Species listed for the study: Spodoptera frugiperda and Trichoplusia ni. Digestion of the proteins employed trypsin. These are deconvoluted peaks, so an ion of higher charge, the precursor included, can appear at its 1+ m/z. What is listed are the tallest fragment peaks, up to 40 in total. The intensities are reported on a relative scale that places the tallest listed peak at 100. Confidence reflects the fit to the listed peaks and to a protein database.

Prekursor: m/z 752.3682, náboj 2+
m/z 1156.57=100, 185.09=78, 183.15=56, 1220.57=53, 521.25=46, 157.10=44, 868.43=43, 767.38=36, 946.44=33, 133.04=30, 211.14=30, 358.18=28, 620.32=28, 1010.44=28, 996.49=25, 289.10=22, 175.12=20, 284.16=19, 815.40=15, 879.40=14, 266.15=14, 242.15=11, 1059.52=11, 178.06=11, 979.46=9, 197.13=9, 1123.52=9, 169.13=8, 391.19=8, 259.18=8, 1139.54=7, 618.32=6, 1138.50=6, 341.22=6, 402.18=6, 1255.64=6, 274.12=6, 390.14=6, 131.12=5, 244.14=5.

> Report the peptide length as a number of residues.
Residues: 13.

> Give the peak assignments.
- 175.12: y1+ +R
- 391.19: y3+ +SE
- 618.32: y5+ +NL
- 879.40: y7+ +NM(+15.99)
- 1010.44: y8+ +M
- 1123.52: y9+ +I
- 1220.57: y10+ +P
- 185.09: b2+ +SP
- 284.16: b3+ +V
- 815.40: y7-CH4SO+
- 946.44: y8-CH4SO+
- 1059.52: y9-CH4SO+
- 1156.57: y10-CH4SO+
- 1255.64: y11-CH4SO+
- 266.15: b3-H2O+
- 157.10: a2+

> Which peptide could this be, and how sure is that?
SPVPIMNM(+15.99)NLSER
Assignment confidence: 0.98

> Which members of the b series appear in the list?
b2 and b3.

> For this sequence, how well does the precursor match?
Theoretical m/z 752.3683; mass error -0.2 ppm.

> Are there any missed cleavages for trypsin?
The peptide contains none.

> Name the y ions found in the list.
y1, y3, y5, y7, y8, y9 and y10.